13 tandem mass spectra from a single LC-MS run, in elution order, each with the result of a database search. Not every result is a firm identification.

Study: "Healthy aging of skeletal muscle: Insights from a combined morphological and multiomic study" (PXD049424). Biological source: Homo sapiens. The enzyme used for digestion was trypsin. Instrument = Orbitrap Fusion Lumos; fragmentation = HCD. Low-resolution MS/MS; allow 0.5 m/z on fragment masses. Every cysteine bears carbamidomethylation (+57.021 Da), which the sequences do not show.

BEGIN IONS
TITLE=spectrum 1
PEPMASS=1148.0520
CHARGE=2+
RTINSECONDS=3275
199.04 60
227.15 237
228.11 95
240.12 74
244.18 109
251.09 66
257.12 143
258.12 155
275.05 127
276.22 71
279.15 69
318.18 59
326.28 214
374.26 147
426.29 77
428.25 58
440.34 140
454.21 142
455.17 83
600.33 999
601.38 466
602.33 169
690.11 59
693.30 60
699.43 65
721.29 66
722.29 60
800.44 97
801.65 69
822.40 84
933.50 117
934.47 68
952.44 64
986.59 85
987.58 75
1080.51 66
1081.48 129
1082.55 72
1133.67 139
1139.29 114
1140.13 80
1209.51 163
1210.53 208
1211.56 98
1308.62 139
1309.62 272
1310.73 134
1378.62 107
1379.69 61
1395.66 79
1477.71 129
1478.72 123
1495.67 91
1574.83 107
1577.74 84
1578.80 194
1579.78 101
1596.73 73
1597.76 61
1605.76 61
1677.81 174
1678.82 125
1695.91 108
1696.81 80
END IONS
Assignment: no peptide assigned
Measured neutral mass: 2294.089 Da

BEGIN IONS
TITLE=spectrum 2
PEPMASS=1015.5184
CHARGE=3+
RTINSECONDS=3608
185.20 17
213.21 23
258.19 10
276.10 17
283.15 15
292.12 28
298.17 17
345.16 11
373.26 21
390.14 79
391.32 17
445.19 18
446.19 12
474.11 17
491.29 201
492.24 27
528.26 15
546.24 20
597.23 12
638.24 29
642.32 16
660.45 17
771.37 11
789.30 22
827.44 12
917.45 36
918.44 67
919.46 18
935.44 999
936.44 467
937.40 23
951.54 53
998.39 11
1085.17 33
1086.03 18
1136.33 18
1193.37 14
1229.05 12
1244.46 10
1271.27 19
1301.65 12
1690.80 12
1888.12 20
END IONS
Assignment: VIYQGVNTPGQPVFLEGQQQSLHNKDF at M+1 (uncertain, 50%) or VIYQGVN(+0.98)TPGQPVFLEGQQQSLHNKDF (outside chance, 5%)
Measured neutral mass: 3043.533 Da (M+1 peak)
Matched peaks under the best match: y19^2+ = 1085.17 | b2 = 213.21 | y16-H2O^2+ or y16-NH3^2+ = 935.44

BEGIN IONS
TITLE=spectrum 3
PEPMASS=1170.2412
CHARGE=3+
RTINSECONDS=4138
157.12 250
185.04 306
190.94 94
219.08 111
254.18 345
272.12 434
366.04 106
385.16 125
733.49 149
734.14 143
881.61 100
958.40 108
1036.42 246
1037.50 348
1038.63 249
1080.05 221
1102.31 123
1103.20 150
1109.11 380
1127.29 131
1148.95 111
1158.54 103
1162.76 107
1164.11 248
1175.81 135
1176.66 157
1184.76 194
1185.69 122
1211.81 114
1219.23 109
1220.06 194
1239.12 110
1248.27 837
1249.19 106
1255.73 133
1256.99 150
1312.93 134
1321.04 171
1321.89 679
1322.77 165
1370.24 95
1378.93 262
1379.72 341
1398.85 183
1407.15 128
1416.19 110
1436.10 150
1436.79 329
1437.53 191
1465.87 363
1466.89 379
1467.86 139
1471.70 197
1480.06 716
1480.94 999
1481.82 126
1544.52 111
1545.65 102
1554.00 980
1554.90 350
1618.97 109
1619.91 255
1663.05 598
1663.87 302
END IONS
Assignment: ALSMFSDDFGSFMRPHSEPLAFPARPGGAGNIK at M+1 (probable, 85%)
Monoisotopic mass: 3506.6864 Da
Bonds covered: 15 of 32
Source protein: Heat shock protein beta-7 (HSPB7, Q9UBY9)
Measured neutral mass: 3507.702 Da (M+1 peak)
Residues the ladder does not order: A1-L2, M4-F5, F9-G10, P15-E18, P19-L20, P23-K33
Matched peaks: y11 = 1037.50 | y12 = 1184.76 | y13 = 1255.73 | y15 = 1465.87 | y15^2+ = 733.49 | y19^2+ = 958.40 | y20^2+ = 1036.42 | y21^2+ = 1102.31 | y22^2+ = 1175.81 | y23^2+ = 1219.23 | y25^2+ = 1321.04 | y26^2+ = 1378.93 | y27^2+ = 1436.10 | y28^2+ = 1480.06 | y30^2+ = 1618.97 | b2 = 185.04 | b3 = 272.12 | b11 = 1158.54 | b20^2+ = 1127.29 | b21^2+ = 1162.76 | b3-H2O = 254.18 | b4-H2O = 385.16 | a2 = 157.12 | parent-H2O^3+ = 1164.11 | y11 isotope = 1038.63 | y12 isotope = 1185.69

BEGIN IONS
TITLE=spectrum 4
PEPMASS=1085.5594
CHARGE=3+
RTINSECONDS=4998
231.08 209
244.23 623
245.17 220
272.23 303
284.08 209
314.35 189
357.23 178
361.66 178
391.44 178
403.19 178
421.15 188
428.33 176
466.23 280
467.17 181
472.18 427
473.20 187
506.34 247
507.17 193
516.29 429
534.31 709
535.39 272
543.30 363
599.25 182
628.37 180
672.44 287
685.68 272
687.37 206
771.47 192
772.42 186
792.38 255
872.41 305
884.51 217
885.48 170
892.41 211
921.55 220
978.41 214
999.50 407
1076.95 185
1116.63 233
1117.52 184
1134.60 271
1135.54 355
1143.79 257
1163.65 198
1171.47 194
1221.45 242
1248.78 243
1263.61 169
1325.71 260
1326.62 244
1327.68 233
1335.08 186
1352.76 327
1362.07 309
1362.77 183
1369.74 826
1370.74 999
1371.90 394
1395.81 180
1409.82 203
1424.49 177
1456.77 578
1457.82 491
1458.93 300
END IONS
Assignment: no reliable match
Measured neutral mass: 3253.656 Da

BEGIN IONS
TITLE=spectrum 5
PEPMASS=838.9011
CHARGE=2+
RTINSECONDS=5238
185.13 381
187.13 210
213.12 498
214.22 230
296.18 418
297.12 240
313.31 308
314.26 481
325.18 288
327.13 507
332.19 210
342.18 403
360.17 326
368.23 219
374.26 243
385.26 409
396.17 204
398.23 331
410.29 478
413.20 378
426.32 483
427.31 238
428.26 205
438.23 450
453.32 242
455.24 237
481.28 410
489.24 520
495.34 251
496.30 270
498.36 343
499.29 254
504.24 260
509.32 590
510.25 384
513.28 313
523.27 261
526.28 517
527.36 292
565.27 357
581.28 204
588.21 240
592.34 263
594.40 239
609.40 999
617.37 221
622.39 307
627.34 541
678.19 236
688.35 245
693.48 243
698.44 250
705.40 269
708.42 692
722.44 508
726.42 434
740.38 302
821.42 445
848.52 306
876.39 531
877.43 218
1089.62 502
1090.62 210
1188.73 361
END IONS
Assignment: (+27.99)-SPFEVNVGMALGDANK (favoured, 80%) or S(+27.99)PFEVNVGMALGDANK (outside chance, 5%)
Source protein: Filamin-C (FLNC, Q14315)
Measured neutral mass: 1675.788 Da
Matched peaks under the best match: y5 = 504.24 | y6 = 617.37 | y7 = 688.35 | y8^2+ = 410.29 | y9 = 876.39 | y11 = 1089.62 | y12 = 1188.73 | b2 = 213.12 | b3 = 360.17 | b4 = 489.24 | b5 = 588.21 | y3-H2O = 314.26 | b3-H2O = 342.18 | a2 = 185.13 | y3 or a3 = 332.19 | y9 isotope = 877.43 | y11 isotope = 1090.62

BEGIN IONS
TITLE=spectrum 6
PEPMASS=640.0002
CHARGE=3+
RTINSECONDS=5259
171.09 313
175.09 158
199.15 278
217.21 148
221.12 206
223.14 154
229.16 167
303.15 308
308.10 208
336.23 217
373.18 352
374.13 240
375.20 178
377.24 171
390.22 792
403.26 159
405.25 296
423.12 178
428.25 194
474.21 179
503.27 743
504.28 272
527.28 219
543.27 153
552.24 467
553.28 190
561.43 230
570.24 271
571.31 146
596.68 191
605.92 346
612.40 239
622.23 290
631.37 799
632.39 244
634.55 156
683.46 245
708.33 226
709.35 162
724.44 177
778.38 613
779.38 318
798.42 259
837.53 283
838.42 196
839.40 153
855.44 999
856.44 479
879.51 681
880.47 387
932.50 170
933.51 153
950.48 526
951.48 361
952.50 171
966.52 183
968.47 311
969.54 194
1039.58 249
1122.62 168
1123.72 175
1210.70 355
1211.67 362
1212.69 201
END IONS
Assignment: (+27.99)-HGISFIDGLATFQISGAR (favoured, 65%)
Measured neutral mass: 1916.979 Da
Matched peaks: y1 = 175.09 | y3 = 303.15 | y4 = 390.22 | y5 = 503.27 | y6 = 631.37 | y7 = 778.38 | y8 = 879.51 | y9 = 950.48 | b2 = 223.14 | b3 = 336.23 | b4 = 423.12 | b5 = 570.24 | b6 = 683.46 | b7 = 798.42 | b8 = 855.44 | b8^2+ = 428.25 | b9 = 968.47 | b10 = 1039.58 | b13^2+ = 708.33 | y2-NH3 = 229.16 | y4-NH3 = 373.18 | y9-H2O = 932.50 | b4-H2O = 405.25 | a3 = 308.10 | y5 isotope = 504.28 | y6 isotope = 632.39 | y7 isotope = 779.38 | b8 isotope = 856.44 | y8 isotope = 880.47 | y9 isotope = 951.48 | b9 isotope = 969.54

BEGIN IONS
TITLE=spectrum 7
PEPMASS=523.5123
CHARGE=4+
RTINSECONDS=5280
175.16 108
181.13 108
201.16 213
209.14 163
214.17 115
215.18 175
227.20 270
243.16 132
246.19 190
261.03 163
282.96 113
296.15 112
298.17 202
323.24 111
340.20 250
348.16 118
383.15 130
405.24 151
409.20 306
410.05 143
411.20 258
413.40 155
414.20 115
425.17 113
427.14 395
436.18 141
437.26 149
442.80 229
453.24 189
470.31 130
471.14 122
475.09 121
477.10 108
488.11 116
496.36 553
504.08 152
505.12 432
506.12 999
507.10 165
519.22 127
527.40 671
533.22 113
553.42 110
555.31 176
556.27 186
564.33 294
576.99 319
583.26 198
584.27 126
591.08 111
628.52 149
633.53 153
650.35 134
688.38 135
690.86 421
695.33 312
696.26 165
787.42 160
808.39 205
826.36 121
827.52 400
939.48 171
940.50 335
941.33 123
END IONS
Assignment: QPD(-18.01)LFKDIVNMLMHHDR (uncertain, 40%) or QPDLFKD(-18.01)IVNMLMHHDR (uncertain, 40%)
Measured neutral mass: 2090.020 Da
Matched peaks under the best match: y1 = 175.16 | y3 = 427.14 | y4 = 564.33 | y5 = 695.33 | y5^2+ = 348.16 | y6 = 808.39 | y8^2+ = 527.40 | y11^2+ = 690.86 | b4 = 436.18 | b5 = 583.26 | b7 = 826.36 | y3-H2O = 409.20 | b2-NH3 = 209.14 | a5 = 555.31 | b8^2+ or y7^2+ = 470.31 | b10^2+ or y9^2+ = 576.99 | y10^2+ or b11-H2O^2+ = 633.53 | y7 or b8 = 939.48 | y5 isotope = 696.26

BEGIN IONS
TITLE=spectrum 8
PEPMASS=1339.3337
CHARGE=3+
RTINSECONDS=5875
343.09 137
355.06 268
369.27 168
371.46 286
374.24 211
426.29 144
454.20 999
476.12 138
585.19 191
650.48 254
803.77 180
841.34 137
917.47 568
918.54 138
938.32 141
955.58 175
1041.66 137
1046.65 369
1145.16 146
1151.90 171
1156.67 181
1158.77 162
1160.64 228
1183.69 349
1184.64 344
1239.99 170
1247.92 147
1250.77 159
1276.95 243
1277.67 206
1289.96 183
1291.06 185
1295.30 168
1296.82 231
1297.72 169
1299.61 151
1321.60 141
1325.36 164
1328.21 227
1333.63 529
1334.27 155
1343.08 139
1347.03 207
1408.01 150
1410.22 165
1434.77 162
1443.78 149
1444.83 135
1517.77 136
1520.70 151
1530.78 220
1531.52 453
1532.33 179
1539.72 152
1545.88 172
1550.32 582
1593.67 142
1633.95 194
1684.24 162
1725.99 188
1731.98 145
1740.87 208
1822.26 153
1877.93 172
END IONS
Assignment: EDQVMQQN(-17.03)PPKFDKIEDMAMLTFLHEPAVLYNLK (outside chance, 30%) or EDQVMQ(-17.03)QNPPKFDKIEDMAMLTFLHEPAVLYNLK (outside chance, 5%) or EDQVMQQ(-17.03)NPPKFDKIEDMAMLTFLHEPAVLYNLK (outside chance, 5%)
Measured neutral mass: 4014.979 Da
Matched peaks under the best match: y3 = 374.24 | y5 = 650.48 | y8 = 917.47 | y9 = 1046.65 | y10 = 1183.69 | y11 = 1296.82 | y12 = 1443.78 | y26^2+ = 1530.78 | b26^2+ = 1550.32 | b29^2+ = 1684.24 | b30^3+ = 1160.64 | b4-H2O = 454.20 | b5-H2O = 585.19 | b7-H2O = 841.34 | b8-H2O = 938.32 | b31^2+ or y31^2+ = 1822.26 | parent-H2O^3+ = 1333.63 | y8 isotope = 918.54 | y11 isotope = 1297.72 | y12 isotope = 1444.83

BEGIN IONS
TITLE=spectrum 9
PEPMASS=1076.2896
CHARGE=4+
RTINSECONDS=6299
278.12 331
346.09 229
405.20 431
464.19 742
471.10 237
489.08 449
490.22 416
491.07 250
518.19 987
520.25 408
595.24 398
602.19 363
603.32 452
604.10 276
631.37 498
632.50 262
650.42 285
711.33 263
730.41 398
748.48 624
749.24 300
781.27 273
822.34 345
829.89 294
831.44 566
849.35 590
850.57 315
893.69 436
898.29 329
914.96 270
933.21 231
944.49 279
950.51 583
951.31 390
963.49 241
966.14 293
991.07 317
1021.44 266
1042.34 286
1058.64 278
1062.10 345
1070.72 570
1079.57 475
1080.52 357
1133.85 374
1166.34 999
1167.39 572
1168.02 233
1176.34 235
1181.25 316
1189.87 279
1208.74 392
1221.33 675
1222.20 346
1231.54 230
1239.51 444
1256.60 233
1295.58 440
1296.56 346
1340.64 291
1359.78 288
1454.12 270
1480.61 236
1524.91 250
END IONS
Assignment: EPPVLIVTPLEDQQVFVGDRVEM(+15.99)AVEVSEEGAQVMWMK at M+1 (uncertain, 55%) or EPPVLIVTP(+15.99)LEDQQVFVGDRVEMAVEVSEEGAQVMWMK at M+1 (outside chance, 35%)
Source protein: Myosin-binding protein C, fast-type (MYBPC2, Q14324)
Measured neutral mass: 4301.129 Da (M+1 peak)
Matched peaks under the best match: y2 = 278.12 | y3 = 464.19 | y4 = 595.24 | y6 = 822.34 | y7 = 893.69 | y8 = 950.51 | y9 = 1079.57 | y10 = 1208.74 | y11 = 1295.58 | y24^3+ = 914.96 | b7 = 748.48 | b8 = 849.35 | b22^2+ = 1231.54 | b24^2+ = 1340.64 | b26^2+ = 1454.12 | b4-H2O = 405.20 | b6-H2O = 631.37 | b6-H2O isotope = 632.50 | y8 isotope = 951.31 | y9 isotope = 1080.52 | y11 isotope = 1296.56

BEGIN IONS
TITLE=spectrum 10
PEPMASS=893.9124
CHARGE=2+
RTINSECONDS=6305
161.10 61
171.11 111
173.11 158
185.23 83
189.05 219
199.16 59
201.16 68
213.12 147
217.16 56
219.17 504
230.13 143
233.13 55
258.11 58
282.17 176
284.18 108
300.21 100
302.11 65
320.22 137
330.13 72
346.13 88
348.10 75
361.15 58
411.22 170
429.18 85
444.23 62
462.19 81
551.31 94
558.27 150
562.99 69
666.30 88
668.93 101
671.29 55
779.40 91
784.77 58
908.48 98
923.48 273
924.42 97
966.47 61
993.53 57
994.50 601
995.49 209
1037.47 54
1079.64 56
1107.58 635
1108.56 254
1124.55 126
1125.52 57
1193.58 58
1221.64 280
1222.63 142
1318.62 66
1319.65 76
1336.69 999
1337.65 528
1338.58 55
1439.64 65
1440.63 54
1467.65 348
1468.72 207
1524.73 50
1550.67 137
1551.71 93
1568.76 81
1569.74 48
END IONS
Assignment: (+27.99)-AISEELDHALNDMTSI (favoured, 80%)
Measured neutral mass: 1785.810 Da
Matched peaks: y2 = 219.17 | y3 = 320.22 | b2 = 213.12 | b3 = 300.21 | b4 = 429.18 | b5 = 558.27 | b6 = 671.29 | b8 = 923.48 | b8^2+ = 462.19 | b9 = 994.50 | b10 = 1107.58 | b11 = 1221.64 | b12 = 1336.69 | b12^2+ = 668.93 | b13 = 1467.65 | b14 = 1568.76 | y2-H2O = 201.16 | y3-H2O = 302.11 | b3-H2O = 282.17 | b4-H2O = 411.22 | b12-H2O = 1318.62 | b12-NH3 = 1319.65 | b14-H2O = 1550.67 | a2 = 185.23 | a9 = 966.47 | a10 = 1079.64 | a11 = 1193.58 | a13 = 1439.64 | b8 isotope = 924.42 | b9 isotope = 995.49 | b10 isotope = 1108.56 | b11 isotope = 1222.63 | b12 isotope = 1337.65 | b13 isotope = 1468.72 | b14 isotope = 1569.74

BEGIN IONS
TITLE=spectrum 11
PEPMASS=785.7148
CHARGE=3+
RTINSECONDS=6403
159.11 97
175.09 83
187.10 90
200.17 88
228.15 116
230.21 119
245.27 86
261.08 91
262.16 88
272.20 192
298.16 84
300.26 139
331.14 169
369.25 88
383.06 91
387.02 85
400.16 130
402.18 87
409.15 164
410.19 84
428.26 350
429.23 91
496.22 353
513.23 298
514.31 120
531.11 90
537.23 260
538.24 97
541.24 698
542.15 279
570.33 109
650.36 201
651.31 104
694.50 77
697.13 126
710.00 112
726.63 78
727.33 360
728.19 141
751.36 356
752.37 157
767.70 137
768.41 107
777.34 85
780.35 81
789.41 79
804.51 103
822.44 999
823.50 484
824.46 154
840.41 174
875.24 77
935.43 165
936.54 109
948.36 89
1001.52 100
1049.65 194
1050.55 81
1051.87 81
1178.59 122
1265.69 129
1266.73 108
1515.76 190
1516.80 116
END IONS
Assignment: ESD(-18.01)NIWISYSENIATLQFSR (uncertain, 40%) or ES(-18.01)DNIWISYSENIATLQFSR (outside chance, 15%) or E(-18.01)SDNIWISYSENIATLQFSR (outside chance, 10%) or ESDNIWIS(-18.01)YSENIATLQFSR (outside chance, 10%)
Measured neutral mass: 2354.123 Da
Matched peaks under the best match: y1 = 175.09 | y2 = 262.16 | y3 = 409.15 | y4 = 537.23 | y5 = 650.36 | y6 = 751.36 | y7 = 822.44 | y8 = 935.43 | y9 = 1049.65 | y10 = 1178.59 | y11 = 1265.69 | y13 = 1515.76 | b4 = 428.26 | b5 = 541.24 | b6 = 727.33 | b7 = 840.41 | b13^2+ = 767.70 | y7-H2O = 804.51 | a4 = 400.16 | a5 = 513.23 | imm. W = 159.11 | b4 isotope = 429.23 | y4 isotope = 538.24 | b5 isotope = 542.15 | y5 isotope = 651.31 | b6 isotope = 728.19 | y6 isotope = 752.37 | y7 isotope = 823.50 | y8 isotope = 936.54 | y9 isotope = 1050.55 | y11 isotope = 1266.73 | y13 isotope = 1516.80

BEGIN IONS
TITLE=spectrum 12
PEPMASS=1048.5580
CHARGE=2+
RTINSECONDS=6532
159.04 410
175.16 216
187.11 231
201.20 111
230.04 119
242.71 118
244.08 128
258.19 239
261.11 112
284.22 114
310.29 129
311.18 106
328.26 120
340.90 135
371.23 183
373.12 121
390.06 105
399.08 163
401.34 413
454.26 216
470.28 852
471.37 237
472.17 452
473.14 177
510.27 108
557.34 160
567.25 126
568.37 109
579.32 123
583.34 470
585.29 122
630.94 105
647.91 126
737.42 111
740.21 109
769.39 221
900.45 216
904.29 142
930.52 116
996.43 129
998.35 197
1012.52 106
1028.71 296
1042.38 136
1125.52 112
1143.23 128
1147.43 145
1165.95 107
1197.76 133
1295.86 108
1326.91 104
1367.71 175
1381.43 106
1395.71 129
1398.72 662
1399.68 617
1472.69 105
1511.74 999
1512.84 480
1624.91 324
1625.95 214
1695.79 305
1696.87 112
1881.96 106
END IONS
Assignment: TLWAILD(-18.01)GTDQMWLPVVR (outside chance, 35%) or TLWAILDGTD(-18.01)QMWLPVVR (outside chance, 30%) or TLWAILDGT(-18.01)DQMWLPVVR (outside chance, 20%)
Source protein: Phosphoglycerate mutase 2 (PGAM2, P15259)
Measured neutral mass: 2095.101 Da
Matched peaks under the best match: y1 = 175.16 | y4 = 470.28 | y5 = 583.34 | y6 = 769.39 | y7 = 900.45 | y8 = 1028.71 | y12 = 1398.72 | y13 = 1511.74 | y14 = 1624.91 | y15 = 1695.79 | y16 = 1881.96 | y17^2+ = 998.35 | b3 = 401.34 | b4 = 472.17 | b5 = 585.29 | y9-H2O = 1125.52 | b4-H2O = 454.26 | b5-H2O = 567.25 | a2 = 187.11 | a5 = 557.34 | y3 or a3 = 373.12 | imm. W = 159.04 | y4 isotope = 471.37 | b4 isotope = 473.14 | y12 isotope = 1399.68 | y13 isotope = 1512.84 | y14 isotope = 1625.95 | y15 isotope = 1696.87

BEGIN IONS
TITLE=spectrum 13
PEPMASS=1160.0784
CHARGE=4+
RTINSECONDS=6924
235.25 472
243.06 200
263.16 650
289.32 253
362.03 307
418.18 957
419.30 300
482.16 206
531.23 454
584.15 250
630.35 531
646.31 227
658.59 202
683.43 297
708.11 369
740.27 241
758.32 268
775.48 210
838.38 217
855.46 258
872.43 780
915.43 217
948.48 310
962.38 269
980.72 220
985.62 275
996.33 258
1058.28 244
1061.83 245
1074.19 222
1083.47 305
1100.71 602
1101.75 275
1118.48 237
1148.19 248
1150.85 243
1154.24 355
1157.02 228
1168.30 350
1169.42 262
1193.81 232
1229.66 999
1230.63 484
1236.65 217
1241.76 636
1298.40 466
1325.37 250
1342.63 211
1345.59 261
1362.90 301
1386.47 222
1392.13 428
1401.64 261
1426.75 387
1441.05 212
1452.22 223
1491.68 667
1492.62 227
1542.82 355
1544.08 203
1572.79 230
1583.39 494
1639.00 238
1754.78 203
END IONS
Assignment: VYVSSFWPQEYKPDTHQELFLQEEISLLEDLNQVIENR at M+1 (favoured, 80%)
Measured neutral mass: 4636.284 Da (M+1 peak)
Matched peaks: y2 = 289.32 | y3 = 418.18 | y4 = 531.23 | y5 = 630.35 | y6 = 758.32 | y7 = 872.43 | y8 = 985.62 | y9 = 1100.71 | y10 = 1229.66 | y11 = 1342.63 | y13 = 1542.82 | b2 = 263.16 | b6 = 683.43 | b19^2+ = 1168.30 | b20^2+ = 1241.76 | b21^2+ = 1298.40 | b23^2+ = 1426.75 | b24^2+ = 1491.68 | y7-NH3 = 855.46 | b8-H2O = 948.48 | a2 = 235.25 | y3 isotope = 419.30 | y9 isotope = 1101.75 | y10 isotope = 1230.63